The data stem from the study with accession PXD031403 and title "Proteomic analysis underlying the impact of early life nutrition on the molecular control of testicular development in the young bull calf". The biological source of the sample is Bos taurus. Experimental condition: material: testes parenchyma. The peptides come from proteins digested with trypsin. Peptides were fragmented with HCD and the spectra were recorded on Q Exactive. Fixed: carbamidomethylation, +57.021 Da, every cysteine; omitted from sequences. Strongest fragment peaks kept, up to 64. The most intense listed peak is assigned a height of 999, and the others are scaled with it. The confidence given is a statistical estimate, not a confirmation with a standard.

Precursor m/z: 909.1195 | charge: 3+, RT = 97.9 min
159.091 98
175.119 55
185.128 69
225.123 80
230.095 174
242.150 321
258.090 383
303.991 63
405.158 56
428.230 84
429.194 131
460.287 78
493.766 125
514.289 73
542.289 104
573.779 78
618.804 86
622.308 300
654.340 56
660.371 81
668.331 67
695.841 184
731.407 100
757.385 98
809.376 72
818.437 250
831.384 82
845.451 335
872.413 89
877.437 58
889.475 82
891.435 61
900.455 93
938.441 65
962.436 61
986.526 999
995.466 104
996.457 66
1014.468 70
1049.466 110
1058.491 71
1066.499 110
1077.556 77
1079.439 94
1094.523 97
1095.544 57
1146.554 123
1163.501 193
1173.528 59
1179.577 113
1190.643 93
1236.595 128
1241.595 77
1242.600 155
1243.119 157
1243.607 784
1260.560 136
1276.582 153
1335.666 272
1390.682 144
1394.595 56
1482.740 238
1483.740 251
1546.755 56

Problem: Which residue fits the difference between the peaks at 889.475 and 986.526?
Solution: The residue mass of proline (P) is 97.053, which matches the gap of 97.051.

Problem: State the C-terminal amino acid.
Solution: It is arginine (R).

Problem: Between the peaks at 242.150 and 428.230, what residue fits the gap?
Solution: That is a gap of 186.080, so it matches tryptophan (W) (residue mass 186.079).

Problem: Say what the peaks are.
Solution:
175.119	y(1) +R
460.287	y(4) +ALT
660.371	y(6) +AE
731.407	y(7) +A
818.437	y(8) +S
889.475	y(9) +A
986.526	y(10) +P
493.766	y(10)^2
1146.554	y(11) +C
573.779	y(11)^2
1243.607	y(12) +P
622.308	y(12)^2
1390.682	y(13) +F
695.841	y(13)^2
1546.755	y(15) +GV
1242.600	y(23)^2
242.150	b(2) +IQ
428.230	b(3) +W
995.466	b(8)
1066.499	b(9) +A
1179.577	b(10) +L
1236.595	b(11) +G
618.804	b(11)^2
1335.666	b(12) +V
668.331	b(12)^2
1482.740	b(13) +F
225.123	b(2)-17
1049.466	b(9)-17
185.128	internal AL
230.095	internal PC-28
258.090	internal PC
405.158	internal FPC
159.091	imm W
1483.740	b(13) isotope

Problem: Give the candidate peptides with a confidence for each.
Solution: {"IQWVDDTHALGVFPCPASAAEALTR": "very strong, 99%"}

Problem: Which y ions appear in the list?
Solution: y1, y4, y6, y7, y8, y9, y10, y11, y12, y13, y15 and y23.

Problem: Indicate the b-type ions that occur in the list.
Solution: b2, b3, b8, b9, b10, b11, b12 and b13.